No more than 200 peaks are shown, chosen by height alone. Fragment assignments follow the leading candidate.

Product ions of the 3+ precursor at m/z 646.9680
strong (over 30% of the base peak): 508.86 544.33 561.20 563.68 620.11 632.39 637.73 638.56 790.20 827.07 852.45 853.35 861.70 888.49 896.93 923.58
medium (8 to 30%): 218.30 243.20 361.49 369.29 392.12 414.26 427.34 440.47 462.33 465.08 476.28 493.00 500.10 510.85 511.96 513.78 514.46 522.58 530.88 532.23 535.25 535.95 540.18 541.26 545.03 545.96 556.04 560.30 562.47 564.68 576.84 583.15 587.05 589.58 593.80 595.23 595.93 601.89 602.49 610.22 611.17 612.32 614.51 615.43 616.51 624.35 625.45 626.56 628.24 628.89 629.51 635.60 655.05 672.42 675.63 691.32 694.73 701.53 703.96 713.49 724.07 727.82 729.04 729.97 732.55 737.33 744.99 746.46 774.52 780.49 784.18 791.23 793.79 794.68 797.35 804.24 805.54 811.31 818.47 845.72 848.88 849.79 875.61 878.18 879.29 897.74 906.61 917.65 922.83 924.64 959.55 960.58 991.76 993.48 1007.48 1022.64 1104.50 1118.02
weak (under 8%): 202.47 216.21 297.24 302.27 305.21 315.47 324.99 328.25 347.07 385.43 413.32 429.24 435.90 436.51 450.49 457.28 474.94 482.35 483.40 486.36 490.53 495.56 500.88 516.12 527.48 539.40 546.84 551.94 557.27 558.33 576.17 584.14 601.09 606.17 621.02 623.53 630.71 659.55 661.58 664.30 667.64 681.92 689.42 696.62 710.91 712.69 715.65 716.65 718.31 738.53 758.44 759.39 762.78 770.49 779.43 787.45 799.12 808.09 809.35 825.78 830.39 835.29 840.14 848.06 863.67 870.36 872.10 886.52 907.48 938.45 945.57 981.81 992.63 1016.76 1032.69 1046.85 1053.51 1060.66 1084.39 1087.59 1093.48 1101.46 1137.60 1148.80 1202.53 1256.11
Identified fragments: 218.30 (y2 +AK) | 476.28 (y4 +EE) | 737.33 (y6 +NM[+15.9949]) | 852.45 (y7 +D) | 923.58 (y8 +A) | 462.33 (y8(2+)) | 1022.64 (y9 +V) | 511.96 (y9(2+)) | 1137.60 (y10 +D) | 848.88 (y15(2+)) | 243.20 (b2 +NK) | 917.65 (b8) | 508.86 (b9(2+) +V) | 1087.59 (b10 +A) | 544.33 (b10(2+)) | 601.89 (b11(2+) +D) | 732.55 (b13(2+) +NM[+15.9949]) | 861.70 (b15(2+) +EE) | 896.93 (b16(2+) +A) | 853.35 (y7 iso1) | 924.64 (y8 iso1)
ID: NKPPFAFDVADNM[+15.9949]EEAK (99%)
Modified residues: oxidation on M13
Intensity explained: 26%
Bonds covered: 9 of 16
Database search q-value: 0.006
Order not fixed by the main ion series: N1-K2, P3-F7, N12-M13

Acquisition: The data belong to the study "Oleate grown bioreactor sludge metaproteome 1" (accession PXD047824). Conditions of this sample: organism: bioreactor sludge microbial community; material: anaerobic bioreactor sludge; treatment: oleate (C18:1); medium: oleate; extract: SDS-PAGE gel fraction, trypsin digest; method: nanoLC-MS/MS, LTQ-Orbitrap. The proteins underwent trypsin digestion. The fragments were produced by CID. The fragment scans are low resolution (about ±0.5 m/z).